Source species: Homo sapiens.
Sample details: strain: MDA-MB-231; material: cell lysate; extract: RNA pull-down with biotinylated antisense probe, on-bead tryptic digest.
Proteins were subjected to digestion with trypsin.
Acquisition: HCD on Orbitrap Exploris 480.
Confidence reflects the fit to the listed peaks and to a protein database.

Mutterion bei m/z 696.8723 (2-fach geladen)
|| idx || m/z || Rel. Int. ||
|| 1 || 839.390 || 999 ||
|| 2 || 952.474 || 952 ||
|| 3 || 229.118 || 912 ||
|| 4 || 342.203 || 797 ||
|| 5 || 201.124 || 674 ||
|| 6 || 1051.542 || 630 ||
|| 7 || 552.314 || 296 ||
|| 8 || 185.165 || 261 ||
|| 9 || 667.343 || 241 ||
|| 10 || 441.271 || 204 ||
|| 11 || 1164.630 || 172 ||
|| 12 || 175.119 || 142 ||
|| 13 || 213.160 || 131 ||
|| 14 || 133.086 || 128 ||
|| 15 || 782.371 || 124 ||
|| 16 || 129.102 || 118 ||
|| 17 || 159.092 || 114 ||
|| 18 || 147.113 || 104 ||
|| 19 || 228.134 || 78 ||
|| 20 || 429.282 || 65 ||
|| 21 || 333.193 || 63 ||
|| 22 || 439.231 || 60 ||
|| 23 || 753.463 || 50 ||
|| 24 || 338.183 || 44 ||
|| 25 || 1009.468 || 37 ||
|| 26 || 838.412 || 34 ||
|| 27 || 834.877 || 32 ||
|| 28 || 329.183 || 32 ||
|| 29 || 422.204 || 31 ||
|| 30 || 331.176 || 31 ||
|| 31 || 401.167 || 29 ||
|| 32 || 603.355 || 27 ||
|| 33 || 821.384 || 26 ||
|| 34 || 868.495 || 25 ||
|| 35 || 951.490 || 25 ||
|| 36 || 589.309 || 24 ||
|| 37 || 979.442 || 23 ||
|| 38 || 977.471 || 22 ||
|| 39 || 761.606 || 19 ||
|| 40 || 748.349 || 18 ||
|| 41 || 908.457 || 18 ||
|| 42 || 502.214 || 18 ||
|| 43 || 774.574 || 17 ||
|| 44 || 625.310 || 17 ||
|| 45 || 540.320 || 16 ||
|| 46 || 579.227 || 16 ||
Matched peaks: y1 at 175.119, int(IV-CO) at 185.165, a2 at 201.124, int(IV) at 213.160, b2 at 229.118, y2 at 338.183, b3 at 342.203, int(IGN[Deamidated]D) at 401.167, y3-NH3 at 422.204, y3 at 439.231, b4 at 441.271, y4 at 552.314, y5 at 667.343, y6 at 782.371, y7-H2O at 821.384, y7 at 839.390, y8 at 952.474, y9 at 1051.542, y10 at 1164.630
Candidate: DIIVIGN[Deamidated]DITYR
Estimated probability: 99%
Mods: deamidation on N7
Calculated mass: 1391.7296 Da
Precursor error: +0.3 ppm
Share of listed intensity explained: 85%
Bonds covered: 10 of 11
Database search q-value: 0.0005
Organism: Homo sapiens